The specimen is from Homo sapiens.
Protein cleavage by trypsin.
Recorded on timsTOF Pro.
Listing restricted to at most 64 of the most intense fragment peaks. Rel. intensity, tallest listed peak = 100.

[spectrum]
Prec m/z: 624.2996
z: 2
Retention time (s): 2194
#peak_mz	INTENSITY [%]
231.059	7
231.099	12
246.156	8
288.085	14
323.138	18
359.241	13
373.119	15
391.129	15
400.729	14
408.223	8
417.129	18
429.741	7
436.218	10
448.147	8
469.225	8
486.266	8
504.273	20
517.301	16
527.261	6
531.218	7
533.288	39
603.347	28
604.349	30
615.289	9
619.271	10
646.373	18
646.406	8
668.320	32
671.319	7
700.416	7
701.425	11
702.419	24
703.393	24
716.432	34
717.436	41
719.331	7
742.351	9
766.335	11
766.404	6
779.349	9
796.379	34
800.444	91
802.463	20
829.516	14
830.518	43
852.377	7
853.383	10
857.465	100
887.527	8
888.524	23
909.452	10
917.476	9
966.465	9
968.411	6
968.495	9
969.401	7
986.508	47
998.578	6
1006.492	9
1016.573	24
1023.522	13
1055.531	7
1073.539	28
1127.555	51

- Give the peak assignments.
  y2 +AR at 246.156, y3 +L at 359.241, y4 +C[+71.0371] at 533.288, y5 +L at 646.373, y6 +G at 703.393, y7 +P at 800.444, y7(2+) at 400.729, y8 +G at 857.465, y9 +E at 986.508, y10 +S at 1073.539, b3 +C[+71.0371]SE at 391.129, b4 +G at 448.147, y9-H2O at 968.495, y10-H2O at 1055.531, b3-H2O at 373.119, parent-H2O(2+) at 615.289

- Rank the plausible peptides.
  1. C[+71.0371]SEGPGLC[+71.0371]LAR, 0.99